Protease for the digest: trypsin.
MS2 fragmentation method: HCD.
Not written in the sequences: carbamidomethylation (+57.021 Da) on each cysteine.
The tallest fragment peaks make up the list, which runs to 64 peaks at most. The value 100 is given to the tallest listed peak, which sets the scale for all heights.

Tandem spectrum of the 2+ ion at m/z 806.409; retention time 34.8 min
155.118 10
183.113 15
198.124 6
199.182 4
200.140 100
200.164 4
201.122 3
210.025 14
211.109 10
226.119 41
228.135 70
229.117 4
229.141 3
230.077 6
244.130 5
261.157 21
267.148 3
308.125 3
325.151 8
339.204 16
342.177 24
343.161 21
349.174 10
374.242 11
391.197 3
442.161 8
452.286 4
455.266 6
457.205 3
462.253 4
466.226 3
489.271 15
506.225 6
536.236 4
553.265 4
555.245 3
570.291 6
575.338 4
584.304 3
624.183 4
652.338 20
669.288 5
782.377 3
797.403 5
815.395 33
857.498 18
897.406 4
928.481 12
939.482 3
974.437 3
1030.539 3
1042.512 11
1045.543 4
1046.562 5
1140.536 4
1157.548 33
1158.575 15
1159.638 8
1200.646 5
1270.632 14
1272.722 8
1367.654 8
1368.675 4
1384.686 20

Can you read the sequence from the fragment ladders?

For the precursor at m/z 806.409 in charge state 2+, the neutral mass is 1610.803 Da.

y ions in order from the C-terminus, measured from water plus a proton (19.018):
y2 261.157: +242.139 = possibly E + L/I, or K + N (order not shown)
y3 374.242: +113.085 = L/I
y4 489.271: +115.029 = D
y5 652.338: +163.067 = Y
y6 815.395: +163.057 = Y
y7 928.481: +113.086 = L/I
y8 1042.512: +114.031 = N
y9 1157.548: +115.036 = D
y10 1270.632: +113.084 = L/I
y11 1384.686: +114.054 = N
The gap from the last y ion to the whole peptide (MH+) is 227.12, which corresponds to possibly A + R, or L/I + N, or Q + V (order not shown)

b ions: N-terminus first, starting mass one proton (1.007):
b2 228.135: +227.128 = possibly A + R, or L/I + N, or Q + V (order not shown)
b3 342.177: +114.042 = N
b4 455.266: +113.089 = L/I
b5 570.291: +115.025 = D
b7 797.403: +227.112 = possibly L/I + N, or Q + V (order not shown)

That gives [227.128]NLDNLYYDL[242.139]; these steps do not settle the rest. Read L as L or I.

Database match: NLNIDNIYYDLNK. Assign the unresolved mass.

227.128 Da is NL, whose residues add up to 227.127.
242.139 Da is NK, whose residues add up to 242.138.
Calculated mass 1610.794 Da; observed 1610.803 Da.

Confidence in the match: high
Fragment ions: [(200.140, "a2+"), (201.122, "internal ID-CO"), (211.109, "b2-NH3+"), (228.135, "b2+"), (229.117, "internal ID"), (230.077, "internal DN"), (244.130, "y2-NH3+"), (261.157, "y2+"), (325.151, "b3-NH3+"), (342.177, "b3+"), (343.161, "internal NID"), (374.242, "y3+"), (391.197, "internal NIY"), (442.161, "internal YYD"), (455.266, "b4+"), (457.205, "internal NIDN"), (489.271, "y4+"), (506.225, "internal DNIY"), (553.265, "b5-NH3+"), (555.245, "internal IYYD"), (570.291, "b5+"), (652.338, "y5+"), (797.403, "b7+"), (815.395, "y6+"), (928.481, "y7+"), (1042.512, "y8+"), (1140.536, "y9-NH3+"), (1157.548, "y9+"), (1270.632, "y10+"), (1367.654, "y11-NH3+"), (1384.686, "y11+")]